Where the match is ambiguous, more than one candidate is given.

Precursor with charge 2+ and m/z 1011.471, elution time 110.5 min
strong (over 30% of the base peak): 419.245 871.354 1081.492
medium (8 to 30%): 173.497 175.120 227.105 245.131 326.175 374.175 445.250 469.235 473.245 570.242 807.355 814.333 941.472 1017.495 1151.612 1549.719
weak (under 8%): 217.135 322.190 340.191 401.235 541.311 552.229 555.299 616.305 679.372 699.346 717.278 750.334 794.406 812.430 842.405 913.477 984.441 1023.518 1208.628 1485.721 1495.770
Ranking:
1) FPEVPELEPLGPM(ox)C(triox)PFR - 0.75
2) FPEVPELEPLGP(ox)MC(triox)PFR - 0.15
Observed mass: 2020.927 Da
Peak annotations for the first candidate: 175.120 (y1), 217.135 (a2), 227.105 (int(PE)), 245.131 (b2), 322.190 (y2), 326.175 (int(PEV)), 340.191 (int(PEL)), 374.175 (b3), 401.235 (y3-H2O), 419.245 (y3), 445.250 (a4), 469.235 (int(PELE)), 473.245 (b4), 552.229 (y4-H2O), 570.242 (y4), 679.372 (int(PELEPL)), 699.346 (b6), 717.278 (y5), 750.334 (y6-CH4SO), 807.355 (y7-CH4SO), 812.430 (b7), 814.333 (y6), 871.354 (y7), 913.477 (a8), 941.472 (b8), 984.441 (y8), 1017.495 (y9-CH4SO), 1081.492 (y9), 1151.612 (b10), 1208.628 (b11), 1485.721 (y13-CH4SO), 1549.719 (y13)

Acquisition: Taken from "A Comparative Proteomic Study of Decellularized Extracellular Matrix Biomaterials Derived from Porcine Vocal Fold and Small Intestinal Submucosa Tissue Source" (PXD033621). This sample is of Sus scrofa origin. Sample details: material: small intestinal submucosa; treatment: decellularized (commercial). The protease here was trypsin. Tandem mass spectra were obtained on Orbitrap Fusion.